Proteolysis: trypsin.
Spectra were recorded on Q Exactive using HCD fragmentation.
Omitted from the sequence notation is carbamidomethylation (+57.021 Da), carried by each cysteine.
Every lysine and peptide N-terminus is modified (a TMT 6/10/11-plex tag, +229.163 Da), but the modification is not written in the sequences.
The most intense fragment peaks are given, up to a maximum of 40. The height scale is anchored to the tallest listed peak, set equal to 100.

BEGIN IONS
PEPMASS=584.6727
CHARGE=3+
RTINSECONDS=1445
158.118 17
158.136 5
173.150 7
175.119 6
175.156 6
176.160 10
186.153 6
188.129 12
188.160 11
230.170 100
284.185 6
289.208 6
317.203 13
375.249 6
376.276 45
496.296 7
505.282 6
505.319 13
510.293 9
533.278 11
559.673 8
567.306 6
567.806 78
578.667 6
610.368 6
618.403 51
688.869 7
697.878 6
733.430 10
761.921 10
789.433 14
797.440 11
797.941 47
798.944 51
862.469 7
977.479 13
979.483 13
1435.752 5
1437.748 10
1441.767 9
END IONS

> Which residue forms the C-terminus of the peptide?
Lysine (K)

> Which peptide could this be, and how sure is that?
SSEKEDLEK 99%

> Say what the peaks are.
{"y1 +K": 376.276, "y2 +E": 505.319, "y3 +L": 618.403, "y4 +D": 733.430, "y5 +E": 862.469, "y6^2+ +K": 610.368, "b1 +S": 317.203, "b3 +SE": 533.278, "b5^2+ +KE": 510.293, "b6^2+ +D": 567.806, "b8^2+ +LE": 688.869, "a1": 289.208, "a3": 505.282, "prec-H2O^3+": 578.667, "tag ion": 230.170}

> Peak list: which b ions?
b1, b3, b5, b6 and b8.

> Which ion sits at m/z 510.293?
The identity of the m/z 510.293 peak is b5^2+: the first 5 residues (SSEKE), charge 2+.

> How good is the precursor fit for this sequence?
The theoretical value, m/z 584.6713, yields a relative error of +2.4 ppm.

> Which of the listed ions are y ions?
y1, y2, y3, y4, y5 and y6.